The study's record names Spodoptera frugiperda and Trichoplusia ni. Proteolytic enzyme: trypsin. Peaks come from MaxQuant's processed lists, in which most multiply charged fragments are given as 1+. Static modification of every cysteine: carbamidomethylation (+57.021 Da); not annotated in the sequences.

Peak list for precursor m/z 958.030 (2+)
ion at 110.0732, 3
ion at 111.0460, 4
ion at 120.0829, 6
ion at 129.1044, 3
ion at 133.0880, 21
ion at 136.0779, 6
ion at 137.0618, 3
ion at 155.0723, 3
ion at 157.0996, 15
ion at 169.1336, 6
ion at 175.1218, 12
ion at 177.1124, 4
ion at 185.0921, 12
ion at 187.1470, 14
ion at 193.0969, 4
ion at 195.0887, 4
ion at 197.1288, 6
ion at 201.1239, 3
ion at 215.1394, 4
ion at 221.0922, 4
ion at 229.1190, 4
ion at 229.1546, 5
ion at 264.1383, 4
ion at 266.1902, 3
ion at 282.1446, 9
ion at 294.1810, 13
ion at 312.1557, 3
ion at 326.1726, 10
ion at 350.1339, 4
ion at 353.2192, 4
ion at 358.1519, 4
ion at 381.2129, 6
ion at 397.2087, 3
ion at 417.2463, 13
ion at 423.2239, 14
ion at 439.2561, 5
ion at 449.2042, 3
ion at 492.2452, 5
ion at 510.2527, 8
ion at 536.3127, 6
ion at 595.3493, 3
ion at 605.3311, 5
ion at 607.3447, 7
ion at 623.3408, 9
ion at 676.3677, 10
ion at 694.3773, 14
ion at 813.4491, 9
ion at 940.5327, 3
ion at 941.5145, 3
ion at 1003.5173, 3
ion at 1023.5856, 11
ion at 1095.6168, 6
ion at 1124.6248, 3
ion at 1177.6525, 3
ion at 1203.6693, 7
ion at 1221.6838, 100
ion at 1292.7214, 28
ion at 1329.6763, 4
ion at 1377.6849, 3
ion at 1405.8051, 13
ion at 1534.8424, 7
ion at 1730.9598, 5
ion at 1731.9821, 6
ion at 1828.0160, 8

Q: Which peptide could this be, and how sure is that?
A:
1. SPPVELAPTPIPALDLER (99%)

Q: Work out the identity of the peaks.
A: y11 (1221.6838), y12 (1292.7214), a2 (157.0996), b7 (694.3773), internal-PPVE (423.2239), internal-PPV (294.1810), y13 (1405.8051), y3 (417.2463), y1 (175.1218), b2 (185.0921), y9 (1023.5856), internal-PVE (326.1726), b7-H2O (676.3677), b6 (623.3408), y7 (813.4491), b3 (282.1446), b5 (510.2527), y17 (1828.0160), internal-PPVELA (607.3447), y11-H2O (1203.6693), y14 (1534.8424), b4 (381.2129), internal-PV (197.1288), internal-PV-CO (169.1336), b5-H2O (492.2452), b6-H2O (605.3311), internal-PVEL (439.2561), y16 (1730.9598), internal-VE (229.1190), a4 (353.2192), internal-VE-CO (201.1239), y10 (1124.6248), a6 (595.3493), internal-PALD (397.2087)